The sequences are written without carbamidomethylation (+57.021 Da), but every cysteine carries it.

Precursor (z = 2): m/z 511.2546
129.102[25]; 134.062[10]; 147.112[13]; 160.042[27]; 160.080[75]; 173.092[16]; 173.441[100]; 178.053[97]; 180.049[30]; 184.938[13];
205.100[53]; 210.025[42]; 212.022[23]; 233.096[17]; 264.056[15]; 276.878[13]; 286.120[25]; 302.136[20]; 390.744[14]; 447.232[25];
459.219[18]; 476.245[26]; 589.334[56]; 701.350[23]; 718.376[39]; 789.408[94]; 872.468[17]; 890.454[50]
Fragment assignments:
129.102  y1-H2O
147.112  y1
173.092  internal TA
205.100  a2
233.096  b2
286.120  b3-H2O
302.136  internal TAE
459.219  y4-NH3
476.245  y4
589.334  y5
701.350  y6-NH3
718.376  y6
789.408  y7
890.454  y8
Best match: MTAELNNTK
Confidence: 0.99
Other candidates: none found
Elemental formula: C41H72N12O16S; Monoisotopic mass: 1020.4910 Da; Error: +3.6 ppm; Intensity explained: 49%; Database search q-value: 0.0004

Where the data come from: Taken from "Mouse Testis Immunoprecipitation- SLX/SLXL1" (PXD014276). The sample comes from Mus musculus. Sample details: material: testis lysate; treatment: SLX/SLXL1 antibody immunoprecipitation. The digesting enzyme was trypsin. These are HCD spectra.